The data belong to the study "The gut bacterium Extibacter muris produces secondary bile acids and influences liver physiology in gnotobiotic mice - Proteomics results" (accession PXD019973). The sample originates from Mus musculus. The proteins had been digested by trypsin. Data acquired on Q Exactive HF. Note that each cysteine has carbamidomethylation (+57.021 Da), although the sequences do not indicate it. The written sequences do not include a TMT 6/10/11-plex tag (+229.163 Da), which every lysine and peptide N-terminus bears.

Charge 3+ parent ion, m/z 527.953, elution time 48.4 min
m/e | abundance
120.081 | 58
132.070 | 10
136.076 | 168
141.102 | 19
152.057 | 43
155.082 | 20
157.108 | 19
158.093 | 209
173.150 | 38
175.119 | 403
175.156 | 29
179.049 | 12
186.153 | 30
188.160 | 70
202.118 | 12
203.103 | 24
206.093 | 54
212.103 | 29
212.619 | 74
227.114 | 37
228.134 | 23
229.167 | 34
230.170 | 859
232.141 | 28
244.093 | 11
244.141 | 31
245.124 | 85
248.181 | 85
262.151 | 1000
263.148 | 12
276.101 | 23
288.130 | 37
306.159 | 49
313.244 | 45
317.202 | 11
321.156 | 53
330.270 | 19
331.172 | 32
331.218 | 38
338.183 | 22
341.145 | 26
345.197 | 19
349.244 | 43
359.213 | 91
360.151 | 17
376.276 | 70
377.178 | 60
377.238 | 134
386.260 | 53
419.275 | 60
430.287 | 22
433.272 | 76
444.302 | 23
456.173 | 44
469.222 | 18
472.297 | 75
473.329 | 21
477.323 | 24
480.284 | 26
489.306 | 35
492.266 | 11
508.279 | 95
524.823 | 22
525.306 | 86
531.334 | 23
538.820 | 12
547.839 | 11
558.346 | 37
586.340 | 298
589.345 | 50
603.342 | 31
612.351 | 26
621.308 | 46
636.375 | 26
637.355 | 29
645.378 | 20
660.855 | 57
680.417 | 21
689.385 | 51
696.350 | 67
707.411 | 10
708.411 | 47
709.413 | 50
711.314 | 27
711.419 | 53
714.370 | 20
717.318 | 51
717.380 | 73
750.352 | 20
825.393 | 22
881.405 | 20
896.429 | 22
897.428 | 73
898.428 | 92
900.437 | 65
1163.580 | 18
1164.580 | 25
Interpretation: FMKPGGEN[+0.9840]SR (very strong, 99%)
PTMs: deamidation on N8
Calculated mass: 1580.8387 Da
Matched intensity: 52%
Bonds covered: 7 of 9
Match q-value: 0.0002
Protein match: Sterol carrier protein 2 (Scp2, P32020)
Species: Mus musculus
Precursor neutral mass: 1580.837 Da
Peak assignments: imm(F) (120.08); y1-H2O (157.11); y1-NH3 (158.09); y1 (175.12); int PGG (212.10); tag ion (230.17); int GGE (244.09); y2-H2O (244.14); y2-NH3 (245.12); y2 (262.15); int PGGE (341.15); a1 (349.24); y3-NH3 (360.15); y3 (377.18); b1 (377.24); b3++ (433.27); int PGGEN[+0.9840] (456.17); a2 (480.28); b2 (508.28); b6++ (538.82); b7++ (603.34); b8++ (660.86); y7 (717.32)